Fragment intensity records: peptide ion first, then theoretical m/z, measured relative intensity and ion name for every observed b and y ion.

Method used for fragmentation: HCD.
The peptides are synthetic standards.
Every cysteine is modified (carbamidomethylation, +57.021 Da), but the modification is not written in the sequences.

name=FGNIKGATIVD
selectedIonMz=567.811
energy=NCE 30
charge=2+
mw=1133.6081
m/z (Th)	Height	label
134.045	13.0	y1
205.097	6.0	b2
233.113	64.0	y2
319.140	15.0	b3
346.197	1.0	y3
395.216	6.0	b8^2
432.224	10.0	b4
451.758	3.0	b9^2
560.319	6.0	b5
617.341	2.0	b6
688.378	10.0	b7
703.398	5.0	y7
789.425	56.0	b8
816.483	2.0	y8
902.509	100.0	b9
930.525	3.0	y9
987.547	2.0	y10
1001.578	2.0	b10

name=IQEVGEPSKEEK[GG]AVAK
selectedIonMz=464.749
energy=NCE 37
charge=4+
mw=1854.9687
m/z (Th)	Height	label
147.113	77.0	y1
218.150	100.0	y2
242.150	88.0	b2
317.218	29.0	y3
371.193	78.0	b3
388.255	41.0	y4
400.891	22.0	y10^3
470.261	15.0	b4
508.790	34.0	y8^2
527.282	21.0	b5
552.306	57.0	y9^2
600.833	97.0	y10^2
630.393	16.0	y5
665.354	4.0	y11^2
693.865	4.0	y12^2
743.399	4.0	y13^2
759.436	20.0	y6
770.386	5.0	b13^2
888.479	43.0	y7
1016.573	12.0	y8
1103.605	20.0	y9
1200.658	3.0	y10

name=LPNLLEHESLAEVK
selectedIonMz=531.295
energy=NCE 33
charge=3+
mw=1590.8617
m/z (Th)	Height	label
147.113	49.3	y1
211.144	10.4	b2
246.181	58.4	y2
325.187	28.6	b3
375.224	5.2	y3
409.232	3.9	b7^2
438.271	9.1	b4
446.261	10.4	y4
456.743	16.9	y8^2
473.753	3.9	b8^2
517.269	10.4	b9^2
521.264	9.1	y9^2
559.345	7.8	y5
573.811	1.3	b10^2
577.806	23.4	y10^2
609.330	2.6	b11^2
634.348	32.5	y11^2
646.377	27.3	y6
673.851	3.9	b12^2
680.398	2.6	b6
691.370	67.5	y12^2
739.896	100.0	y13^2
775.420	22.1	y7
912.479	18.2	y8
1033.531	5.2	b9
1041.521	16.9	y9
1154.605	10.4	y10
1267.689	2.6	y11